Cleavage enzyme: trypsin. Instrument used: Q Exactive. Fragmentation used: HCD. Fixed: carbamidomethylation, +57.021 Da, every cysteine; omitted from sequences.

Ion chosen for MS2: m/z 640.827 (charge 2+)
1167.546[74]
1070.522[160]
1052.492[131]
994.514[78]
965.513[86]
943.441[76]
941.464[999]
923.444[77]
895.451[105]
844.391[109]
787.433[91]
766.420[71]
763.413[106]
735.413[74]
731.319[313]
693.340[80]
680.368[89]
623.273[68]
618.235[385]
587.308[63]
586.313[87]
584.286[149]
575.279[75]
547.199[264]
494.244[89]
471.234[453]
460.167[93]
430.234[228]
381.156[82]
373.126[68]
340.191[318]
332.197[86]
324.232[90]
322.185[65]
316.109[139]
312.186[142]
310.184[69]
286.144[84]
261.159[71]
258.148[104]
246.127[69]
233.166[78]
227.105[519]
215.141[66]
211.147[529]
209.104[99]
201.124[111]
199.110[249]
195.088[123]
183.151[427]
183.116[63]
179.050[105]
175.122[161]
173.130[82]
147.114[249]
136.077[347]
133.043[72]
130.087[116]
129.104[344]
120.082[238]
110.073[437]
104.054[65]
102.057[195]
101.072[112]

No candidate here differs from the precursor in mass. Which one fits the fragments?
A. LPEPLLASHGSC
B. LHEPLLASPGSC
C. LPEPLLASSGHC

Selected: C, LPEPLLASSGHC. Number of matched b and y ions: 12 for A, 3 for B and 14 for C.

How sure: 99%
Peak assignments: y1 179.050; y2 316.109; y3 373.126; y4 460.167; y5 547.199; y6 618.235; y7 731.319; y8 844.391; y9 941.464; y9++ 471.234; y10 1070.522; y11 1167.546; y11++ 584.286; b2 211.147; b3 340.191; y9-H2O 923.444; y10-H2O 1052.492; y11-H2O++ 575.279; b3-H2O 322.185; a2 183.151; GH internal 195.088; PE-CO internal 199.110; PE internal 227.105; PLL internal 324.232; Imm-E 102.057; Imm-H 110.073; Imm-C(cam) 133.043